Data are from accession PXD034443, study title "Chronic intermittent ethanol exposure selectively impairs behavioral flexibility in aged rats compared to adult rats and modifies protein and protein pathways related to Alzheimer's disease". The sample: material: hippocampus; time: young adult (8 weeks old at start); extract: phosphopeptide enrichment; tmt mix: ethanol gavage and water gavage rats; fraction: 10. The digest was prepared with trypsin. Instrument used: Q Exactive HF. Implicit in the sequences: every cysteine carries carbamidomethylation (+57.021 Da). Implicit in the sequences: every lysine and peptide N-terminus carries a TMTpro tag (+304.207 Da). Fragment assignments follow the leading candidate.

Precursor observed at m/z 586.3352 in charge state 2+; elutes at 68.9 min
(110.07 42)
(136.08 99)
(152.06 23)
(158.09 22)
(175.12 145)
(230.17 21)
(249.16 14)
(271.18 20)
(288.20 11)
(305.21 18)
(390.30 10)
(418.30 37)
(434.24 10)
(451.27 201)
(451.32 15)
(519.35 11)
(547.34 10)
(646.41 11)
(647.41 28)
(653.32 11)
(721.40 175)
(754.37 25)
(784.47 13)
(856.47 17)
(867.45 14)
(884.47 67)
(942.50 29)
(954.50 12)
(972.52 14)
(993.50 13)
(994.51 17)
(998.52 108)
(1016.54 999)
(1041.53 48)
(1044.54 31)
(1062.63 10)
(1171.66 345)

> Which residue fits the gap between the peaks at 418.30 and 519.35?
The gap amounts to 101.05; the matching residue is threonine (T) at residue mass 101.05.

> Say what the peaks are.
136.08 is immonium Y | 158.09 is y1-NH3 | 175.12 is y1 | 271.18 is y2-NH3 | 288.20 is y2 | 305.21 is tag ion | 390.30 is a1 | 418.30 is b1 | 434.24 is y3-NH3 | 451.27 is y3 | 519.35 is b2 | 653.32 is y5 | 721.40 is b4 | 754.37 is y6 | 856.47 is a5 | 884.47 is b5 | 1171.66 is p

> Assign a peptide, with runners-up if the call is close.
LTSDYLR
Match probability: 95%
Could also be: ITSDYLR (5%)

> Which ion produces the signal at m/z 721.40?
Ion b4 is the peak at m/z 721.40: the first 4 residues (LTSD), charge 1+.